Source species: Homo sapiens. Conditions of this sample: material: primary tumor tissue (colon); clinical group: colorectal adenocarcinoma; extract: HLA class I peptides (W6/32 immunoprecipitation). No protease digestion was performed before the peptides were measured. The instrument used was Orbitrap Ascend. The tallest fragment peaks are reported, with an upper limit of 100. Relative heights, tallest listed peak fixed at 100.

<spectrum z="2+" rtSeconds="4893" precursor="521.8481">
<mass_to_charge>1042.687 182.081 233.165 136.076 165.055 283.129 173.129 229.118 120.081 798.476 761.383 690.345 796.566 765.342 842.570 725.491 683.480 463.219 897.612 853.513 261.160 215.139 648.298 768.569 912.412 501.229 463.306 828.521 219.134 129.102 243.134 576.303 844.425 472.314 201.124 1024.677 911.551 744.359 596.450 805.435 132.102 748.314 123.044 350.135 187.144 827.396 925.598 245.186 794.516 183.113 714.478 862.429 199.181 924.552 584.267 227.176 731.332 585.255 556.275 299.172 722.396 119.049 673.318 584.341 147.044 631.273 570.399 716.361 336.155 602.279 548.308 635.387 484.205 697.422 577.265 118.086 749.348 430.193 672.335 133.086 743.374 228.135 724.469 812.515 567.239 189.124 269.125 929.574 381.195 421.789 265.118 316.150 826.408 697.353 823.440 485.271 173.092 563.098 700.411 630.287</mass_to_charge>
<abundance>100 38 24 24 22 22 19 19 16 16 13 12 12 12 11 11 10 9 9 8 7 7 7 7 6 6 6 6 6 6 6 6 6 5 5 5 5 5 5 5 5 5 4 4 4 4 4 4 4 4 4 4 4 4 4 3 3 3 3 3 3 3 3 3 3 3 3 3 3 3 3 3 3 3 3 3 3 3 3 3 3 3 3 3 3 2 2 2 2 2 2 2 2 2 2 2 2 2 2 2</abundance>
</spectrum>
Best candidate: SLKKLILEV
Match confidence: high, 90%
Mods: none; Elemental formula: C49H91N11O13; Calculated mass: 1041.6798 Da; Precursor mass error: +1.8 ppm; Intensity explained: 29%; Backbone bonds with an ion: 6 of 8; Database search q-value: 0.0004; Source protein: E3 ubiquitin-protein ligase TRIM4 (TRIM4, Q9C037); Location: 245-253; Organism: Homo sapiens
Annotated peaks:
m/z 118.086: y1
m/z 173.129: a2
m/z 183.113: b2-H2O
m/z 201.124: b2
m/z 229.118: y2-H2O
m/z 421.789: y7(2+)
m/z 463.306: b8(2+)
m/z 570.399: b5
m/z 683.480: b6
m/z 714.478: y6
m/z 768.569: a7
m/z 796.566: b7
m/z 842.570: y7
m/z 1042.687: prec
Probable second peptide in the scan: IFSDLNATY [z=2] - y1 182.081, b2 261.160, y2 283.129, b4 463.219, b5 576.303, b6 690.345, b7 761.383, b8 862.429